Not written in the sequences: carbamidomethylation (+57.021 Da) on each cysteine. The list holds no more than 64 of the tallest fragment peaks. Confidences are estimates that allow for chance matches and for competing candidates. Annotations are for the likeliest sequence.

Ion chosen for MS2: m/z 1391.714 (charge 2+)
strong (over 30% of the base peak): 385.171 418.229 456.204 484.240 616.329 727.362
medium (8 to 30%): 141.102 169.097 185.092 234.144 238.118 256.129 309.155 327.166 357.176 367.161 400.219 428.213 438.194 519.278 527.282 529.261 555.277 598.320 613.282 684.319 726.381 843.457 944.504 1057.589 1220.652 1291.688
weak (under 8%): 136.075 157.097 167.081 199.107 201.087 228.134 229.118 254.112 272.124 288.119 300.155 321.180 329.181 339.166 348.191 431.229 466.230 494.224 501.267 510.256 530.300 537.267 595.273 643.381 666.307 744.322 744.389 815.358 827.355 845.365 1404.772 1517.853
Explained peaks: y(4)+ (418.229); y(6)+ (616.329); y(7)-NH3+ (727.362); int PSAE (385.171); b(5)+ (456.204); int PSAEV (484.240); int PSAEVE (613.282); b(3)+ (256.129); b(3)-H2O+ (238.118); y(7)-H2O+ (726.381); b(6)+ (555.277); y(6)-H2O+ (598.320); b(7)+ (684.319); y(9)+ (944.504); a(6)+ (527.282); b(4)+ (327.166); y(4)-H2O+ (400.219); y(12)+ (1291.688); y(11)+ (1220.652); y(2)+ (234.144); int PS (185.092); y(8)+ (843.457); a(5)+ (428.213); y(10)+ (1057.589); y(5)+ (519.278); a(2)+ (141.102); b(4)-H2O+ (309.155); b(2)+ (169.097); b(5)-H2O+ (438.194); int AEV (300.155); b(8)+ (815.358); y(13)+ (1404.772); y(14)+ (1517.853); int PS-H2O (167.081); int PSS (272.124); int AE (201.087); int SAE (288.119); int EV (229.118); int PSS-H2O (254.112); y(7)+ (744.389); imm. Y (136.075); int TVQ (329.181); b(6)-H2O+ (537.267); int LAY (348.191); y(3)+ (321.180); int PS-CO (157.097); a(3)+ (228.134); int PT (199.107); y(5)-H2O+ (501.267); b(7)-H2O+ (666.307)
Best match: APSAEVEMTSYVLLAYLTVQPTPSSK
Probability correct: 0.99
Molecular formula: C125H200N28O41S
Intensity explained: 90%
Bonds covered: 20 of 25
Order not fixed by the main ion series: A1-P2, T9-V12, S25-K26

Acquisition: The digest was prepared with trypsin. Recorded on Q Exactive.